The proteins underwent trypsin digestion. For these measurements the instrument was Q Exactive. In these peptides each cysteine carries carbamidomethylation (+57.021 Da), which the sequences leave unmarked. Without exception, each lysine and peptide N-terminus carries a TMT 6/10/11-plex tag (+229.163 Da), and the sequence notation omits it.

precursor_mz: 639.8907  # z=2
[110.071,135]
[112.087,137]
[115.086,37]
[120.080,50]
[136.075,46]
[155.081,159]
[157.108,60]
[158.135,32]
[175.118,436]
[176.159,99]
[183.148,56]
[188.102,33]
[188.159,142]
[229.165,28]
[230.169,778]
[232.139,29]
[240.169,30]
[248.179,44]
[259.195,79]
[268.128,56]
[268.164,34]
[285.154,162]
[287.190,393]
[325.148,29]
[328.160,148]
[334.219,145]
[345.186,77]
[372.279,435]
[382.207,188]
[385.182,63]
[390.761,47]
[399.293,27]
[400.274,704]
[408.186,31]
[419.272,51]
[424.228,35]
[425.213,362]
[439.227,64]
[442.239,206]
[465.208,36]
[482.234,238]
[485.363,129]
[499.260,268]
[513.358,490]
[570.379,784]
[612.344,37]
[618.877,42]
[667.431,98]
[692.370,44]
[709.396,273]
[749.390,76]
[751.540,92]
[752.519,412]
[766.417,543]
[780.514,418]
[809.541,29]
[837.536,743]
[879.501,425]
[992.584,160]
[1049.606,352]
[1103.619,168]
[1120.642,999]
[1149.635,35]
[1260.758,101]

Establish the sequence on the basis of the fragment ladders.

The precursor has m/z 639.8907 and charge 2+, which gives a neutral mass of 1277.767 Da.

From a start of water plus a proton (19.018), the y ions read from the C-terminal end:
y1 175.118: +156.100 = R
y2 232.139: +57.021 = G
y3 345.186: +113.047 = P(+15.99)
y4 442.239: +97.053 = P
y5 499.260: +57.021 = G
y6 612.344: +113.084 = L/I
y7 709.396: +97.052 = P
y8 766.417: +57.021 = G
y9 879.501: +113.084 = L/I
y10 992.584: +113.083 = L/I
Last y ion to whole peptide (MH+): 286.19 = G with the terminal +229.16

b series from the N-terminal end, starting value H+ (1.007):
b1 287.190: +286.183 = G with the terminal +229.16
b2 400.274: +113.084 = L/I
b3 513.358: +113.084 = L/I
b4 570.379: +57.021 = G
b5 667.431: +97.052 = P
b6 780.514: +113.083 = L/I
b7 837.536: +57.022 = G

Assigned peptide GLLGPIGPP[+15.9949]GR, theoretical mass 1277.766 Da. Note that the steps do not separate L from I.

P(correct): 90%
Assigned peaks:
* 112.087 = R-NH3 immonium
* 155.081 = internal GP
* 157.108 = y1-H2O
* 175.118 = y1
* 230.169 = intact tag
* 232.139 = y2
* 259.195 = a1
* 268.128 = internal GPP[+15.9949]
* 268.164 = internal LGP
* 287.190 = b1
* 325.148 = internal GPP[+15.9949]G
* 328.160 = y3-NH3
* 345.186 = y3
* 372.279 = a2
* 400.274 = b2
* 424.228 = y4-H2O
* 425.213 = y4-NH3
* 442.239 = y4
* 482.234 = y5-NH3
* 485.363 = a3
* 499.260 = y5
* 513.358 = b3
* 570.379 = b4
* 612.344 = y6
* 667.431 = b5
* 692.370 = y7-NH3
* 709.396 = y7
* 749.390 = y8-NH3
* 752.519 = a6
* 766.417 = y8
* 780.514 = b6
* 809.541 = a7
* 837.536 = b7
* 879.501 = y9
* 992.584 = y10